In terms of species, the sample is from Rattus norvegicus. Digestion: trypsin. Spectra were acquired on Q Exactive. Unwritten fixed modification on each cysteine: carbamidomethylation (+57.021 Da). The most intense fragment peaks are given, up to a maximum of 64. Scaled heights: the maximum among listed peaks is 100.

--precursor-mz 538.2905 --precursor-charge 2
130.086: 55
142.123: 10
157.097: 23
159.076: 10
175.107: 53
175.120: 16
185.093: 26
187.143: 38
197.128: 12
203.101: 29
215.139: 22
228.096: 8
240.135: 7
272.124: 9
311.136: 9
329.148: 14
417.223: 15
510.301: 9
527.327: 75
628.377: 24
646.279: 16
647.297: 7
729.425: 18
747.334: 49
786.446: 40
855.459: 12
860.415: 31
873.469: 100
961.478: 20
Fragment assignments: 175.120 y1 | 527.327 y5 | 628.377 y6 | 729.425 y7 | 786.446 y8 | 873.469 y9 | 203.101 b2 | 510.301 y5-NH3 | 855.459 y9-H2O | 185.093 b2-H2O | 272.124 b3-H2O | 329.148 b4-H2O | 175.107 a2 | 159.076 internal GT | 240.135 internal PAA
Proposed sequence: TTSGTTPAAIR
Match probability: 0.99
Elemental formula: C44H78N14O17
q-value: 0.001